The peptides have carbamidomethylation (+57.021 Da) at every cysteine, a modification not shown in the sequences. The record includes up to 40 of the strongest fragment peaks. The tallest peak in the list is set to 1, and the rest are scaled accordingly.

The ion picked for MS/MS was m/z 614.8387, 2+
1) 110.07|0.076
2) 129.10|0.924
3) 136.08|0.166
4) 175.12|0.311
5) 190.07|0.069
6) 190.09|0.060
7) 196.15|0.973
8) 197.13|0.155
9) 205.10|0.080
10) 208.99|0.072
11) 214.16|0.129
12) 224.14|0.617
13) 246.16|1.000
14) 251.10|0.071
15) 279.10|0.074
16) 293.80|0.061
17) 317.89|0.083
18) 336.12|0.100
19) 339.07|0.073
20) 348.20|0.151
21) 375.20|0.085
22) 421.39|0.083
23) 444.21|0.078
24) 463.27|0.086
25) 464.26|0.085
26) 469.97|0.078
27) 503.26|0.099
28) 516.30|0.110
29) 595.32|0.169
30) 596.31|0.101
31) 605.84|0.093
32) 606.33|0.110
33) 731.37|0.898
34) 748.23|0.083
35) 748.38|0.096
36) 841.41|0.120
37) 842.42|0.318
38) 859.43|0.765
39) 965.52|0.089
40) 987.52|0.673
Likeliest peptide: QLKQDLQEAR
Estimated probability: 0.99
Runners-up: none
PTMs: none; Bonds covered: 7 of 9; Residues the ladder does not order: Q1-L2, D5-L6
Peak annotations:
| m/z | ion |
|---|---|
| 175.12 | y1 |
| 246.16 | y2 |
| 375.20 | y3 |
| 503.26 | y4 |
| 731.37 | y6 |
| 859.43 | y7 |
| 987.52 | y8 |
| 841.41 | y7-H2O |
| 224.14 | b2-H2O |
| 595.32 | b5-H2O |
| 596.31 | b5-NH3 |
| 214.16 | a2 |
| 605.84 | precursor-H2O^2 |
| 606.33 | precursor-NH3^2 |

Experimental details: The sample was taken from Homo sapiens. The method of fragmentation was HCD.